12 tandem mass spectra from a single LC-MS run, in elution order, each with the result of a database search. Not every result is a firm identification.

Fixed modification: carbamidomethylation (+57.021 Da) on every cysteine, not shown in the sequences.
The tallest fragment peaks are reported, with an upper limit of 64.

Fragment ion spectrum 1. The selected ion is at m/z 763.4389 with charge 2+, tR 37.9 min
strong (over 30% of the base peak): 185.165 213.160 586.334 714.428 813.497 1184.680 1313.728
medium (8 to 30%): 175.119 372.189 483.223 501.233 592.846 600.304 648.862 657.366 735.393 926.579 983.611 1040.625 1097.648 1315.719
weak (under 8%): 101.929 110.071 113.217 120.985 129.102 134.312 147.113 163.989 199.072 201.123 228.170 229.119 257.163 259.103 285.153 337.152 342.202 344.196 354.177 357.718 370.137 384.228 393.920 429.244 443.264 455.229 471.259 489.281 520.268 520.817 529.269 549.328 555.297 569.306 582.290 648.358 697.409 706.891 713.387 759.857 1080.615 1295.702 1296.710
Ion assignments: no assignments
Sequences that fit: unassigned

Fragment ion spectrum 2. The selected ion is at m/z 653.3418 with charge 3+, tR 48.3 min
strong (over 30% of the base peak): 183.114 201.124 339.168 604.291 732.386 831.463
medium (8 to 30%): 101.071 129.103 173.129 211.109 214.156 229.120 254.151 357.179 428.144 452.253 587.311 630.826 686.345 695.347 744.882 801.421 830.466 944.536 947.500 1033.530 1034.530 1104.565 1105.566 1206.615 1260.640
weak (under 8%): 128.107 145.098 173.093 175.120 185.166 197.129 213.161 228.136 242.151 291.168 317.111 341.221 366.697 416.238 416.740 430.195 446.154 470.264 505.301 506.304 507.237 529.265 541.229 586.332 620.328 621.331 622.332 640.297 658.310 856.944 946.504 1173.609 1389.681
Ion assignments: no assignments
Sequences that fit: unassigned

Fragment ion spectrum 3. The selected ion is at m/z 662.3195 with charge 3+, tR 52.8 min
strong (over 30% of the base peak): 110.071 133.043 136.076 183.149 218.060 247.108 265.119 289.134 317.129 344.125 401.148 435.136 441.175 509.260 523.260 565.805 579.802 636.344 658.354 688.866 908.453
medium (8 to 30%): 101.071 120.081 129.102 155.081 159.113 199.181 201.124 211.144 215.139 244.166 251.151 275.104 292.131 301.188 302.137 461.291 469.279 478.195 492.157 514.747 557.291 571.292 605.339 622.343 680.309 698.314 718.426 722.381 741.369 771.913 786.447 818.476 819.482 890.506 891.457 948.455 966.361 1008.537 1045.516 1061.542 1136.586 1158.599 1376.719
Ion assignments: y4 (469.279), y13 (1376.719), y13++ (688.866), y2-H2O (201.124), b2-H2O (275.104), b3-H2O (435.136), b4-H2O (492.157), a2 (265.119), int(CGV) (317.129), int(PGNGD) (441.175), imm(H) (110.071), imm(C(cam)) (133.043), imm(Y) (136.076)
Sequences that fit:
1) EYCGVPGNGDKEPLHLLS (60%)
2) something unlisted (40%)

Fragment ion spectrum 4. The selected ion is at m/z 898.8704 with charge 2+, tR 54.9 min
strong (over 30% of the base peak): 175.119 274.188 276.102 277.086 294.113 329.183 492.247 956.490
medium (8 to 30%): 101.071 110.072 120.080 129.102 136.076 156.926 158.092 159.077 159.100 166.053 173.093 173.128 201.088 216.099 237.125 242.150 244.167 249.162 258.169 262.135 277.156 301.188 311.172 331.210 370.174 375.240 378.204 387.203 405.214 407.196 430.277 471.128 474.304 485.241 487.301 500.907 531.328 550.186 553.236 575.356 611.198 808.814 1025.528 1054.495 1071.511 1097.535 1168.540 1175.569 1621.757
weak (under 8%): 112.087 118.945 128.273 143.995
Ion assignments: no assignments
Sequences that fit: no reliable match

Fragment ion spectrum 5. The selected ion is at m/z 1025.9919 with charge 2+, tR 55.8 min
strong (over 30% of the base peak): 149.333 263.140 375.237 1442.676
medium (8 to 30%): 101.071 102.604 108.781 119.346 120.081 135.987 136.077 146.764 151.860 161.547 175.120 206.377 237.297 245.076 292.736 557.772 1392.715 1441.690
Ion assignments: no assignments
Sequences that fit: unknown

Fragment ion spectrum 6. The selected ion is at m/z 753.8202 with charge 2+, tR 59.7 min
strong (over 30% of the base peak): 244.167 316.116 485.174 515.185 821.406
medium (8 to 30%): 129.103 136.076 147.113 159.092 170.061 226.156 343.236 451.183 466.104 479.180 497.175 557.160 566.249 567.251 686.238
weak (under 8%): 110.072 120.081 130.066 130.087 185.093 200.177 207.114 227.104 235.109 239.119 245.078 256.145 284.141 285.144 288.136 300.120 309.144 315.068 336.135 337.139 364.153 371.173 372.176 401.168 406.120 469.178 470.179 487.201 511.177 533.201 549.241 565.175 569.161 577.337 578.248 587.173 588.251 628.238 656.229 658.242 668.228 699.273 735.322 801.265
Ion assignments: no assignments
Sequences that fit: none found

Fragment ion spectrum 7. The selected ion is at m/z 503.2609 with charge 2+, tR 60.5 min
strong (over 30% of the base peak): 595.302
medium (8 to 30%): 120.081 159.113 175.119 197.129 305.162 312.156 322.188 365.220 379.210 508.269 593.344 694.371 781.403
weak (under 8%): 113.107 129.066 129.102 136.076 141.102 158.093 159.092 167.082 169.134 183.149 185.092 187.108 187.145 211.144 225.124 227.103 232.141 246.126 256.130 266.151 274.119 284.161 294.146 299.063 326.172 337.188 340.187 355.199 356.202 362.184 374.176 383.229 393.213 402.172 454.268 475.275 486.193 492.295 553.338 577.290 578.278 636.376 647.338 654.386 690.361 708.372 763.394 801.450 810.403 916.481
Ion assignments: no assignments
Sequences that fit: none found

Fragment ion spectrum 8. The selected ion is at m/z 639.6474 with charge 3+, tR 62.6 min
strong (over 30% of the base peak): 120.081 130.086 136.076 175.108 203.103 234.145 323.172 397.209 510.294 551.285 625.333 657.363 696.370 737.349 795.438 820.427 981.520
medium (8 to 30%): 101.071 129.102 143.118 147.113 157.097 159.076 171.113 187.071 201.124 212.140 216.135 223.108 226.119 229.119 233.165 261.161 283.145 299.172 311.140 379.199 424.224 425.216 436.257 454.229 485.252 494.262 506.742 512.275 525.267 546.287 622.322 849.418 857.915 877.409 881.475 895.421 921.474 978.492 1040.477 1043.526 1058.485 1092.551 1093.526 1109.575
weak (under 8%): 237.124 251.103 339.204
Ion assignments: no assignments
Sequences that fit: none found

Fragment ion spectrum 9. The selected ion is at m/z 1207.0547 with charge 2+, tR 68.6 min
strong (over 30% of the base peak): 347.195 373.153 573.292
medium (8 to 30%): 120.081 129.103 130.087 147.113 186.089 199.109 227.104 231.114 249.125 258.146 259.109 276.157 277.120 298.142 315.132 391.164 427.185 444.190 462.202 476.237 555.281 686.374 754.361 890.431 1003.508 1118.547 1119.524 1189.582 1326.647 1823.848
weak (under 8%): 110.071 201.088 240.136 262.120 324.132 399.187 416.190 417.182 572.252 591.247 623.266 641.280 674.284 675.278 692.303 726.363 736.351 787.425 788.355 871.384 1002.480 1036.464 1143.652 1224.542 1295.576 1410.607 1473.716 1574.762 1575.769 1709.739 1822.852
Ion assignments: no assignments
Sequences that fit: no reliable match

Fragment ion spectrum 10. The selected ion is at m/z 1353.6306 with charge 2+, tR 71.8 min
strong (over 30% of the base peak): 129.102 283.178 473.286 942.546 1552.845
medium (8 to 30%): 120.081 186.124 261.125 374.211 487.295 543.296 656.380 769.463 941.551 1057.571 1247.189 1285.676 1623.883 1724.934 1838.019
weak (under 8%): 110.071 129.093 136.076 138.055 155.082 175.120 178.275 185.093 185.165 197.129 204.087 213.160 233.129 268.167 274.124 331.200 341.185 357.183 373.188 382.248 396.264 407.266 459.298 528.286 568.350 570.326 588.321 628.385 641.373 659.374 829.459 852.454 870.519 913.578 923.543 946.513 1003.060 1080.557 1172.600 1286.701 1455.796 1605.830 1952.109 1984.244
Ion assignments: no assignments
Sequences that fit: no confident match

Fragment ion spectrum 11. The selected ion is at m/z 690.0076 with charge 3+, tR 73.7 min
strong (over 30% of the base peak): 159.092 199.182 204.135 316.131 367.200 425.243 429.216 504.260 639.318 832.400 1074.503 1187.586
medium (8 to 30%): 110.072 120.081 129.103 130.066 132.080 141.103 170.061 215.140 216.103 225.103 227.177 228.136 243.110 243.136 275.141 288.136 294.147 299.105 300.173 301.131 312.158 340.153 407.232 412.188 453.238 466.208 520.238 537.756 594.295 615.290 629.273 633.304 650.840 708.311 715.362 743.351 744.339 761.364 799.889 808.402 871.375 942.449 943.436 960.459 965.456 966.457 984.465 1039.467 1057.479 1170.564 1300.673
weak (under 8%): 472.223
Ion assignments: y7 (761.364), y8 +A (832.400), y9 +Q (960.459), y1-H2O (129.103), y7-H2O (743.351), y7-NH3 (744.339), y9-H2O (942.449), y9-NH3 (943.436), y9-NH3++ (472.223)
Sequences that fit:
1) [Gln->pyro-Glu]-QADKGGVQQRGQAPEDVSSK (60%)
2) something unlisted (40%)

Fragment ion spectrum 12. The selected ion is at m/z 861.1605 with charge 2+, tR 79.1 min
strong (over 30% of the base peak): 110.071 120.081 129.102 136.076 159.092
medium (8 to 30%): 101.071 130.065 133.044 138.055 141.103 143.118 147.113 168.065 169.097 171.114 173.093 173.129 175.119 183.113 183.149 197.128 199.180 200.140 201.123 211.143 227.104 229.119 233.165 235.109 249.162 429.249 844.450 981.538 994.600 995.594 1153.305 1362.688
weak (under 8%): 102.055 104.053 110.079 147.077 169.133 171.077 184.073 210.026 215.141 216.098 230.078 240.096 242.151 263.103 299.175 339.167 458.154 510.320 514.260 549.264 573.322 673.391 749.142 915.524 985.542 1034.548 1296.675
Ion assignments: no assignments
Sequences that fit: none found

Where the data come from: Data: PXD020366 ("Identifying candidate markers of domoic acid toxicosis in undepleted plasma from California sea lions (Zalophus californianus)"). In terms of species, the sample is from Zalophus californianus. Conditions of this sample: material: plasma, undepleted. Cleaved with trypsin. Data were collected on Orbitrap Fusion Lumos.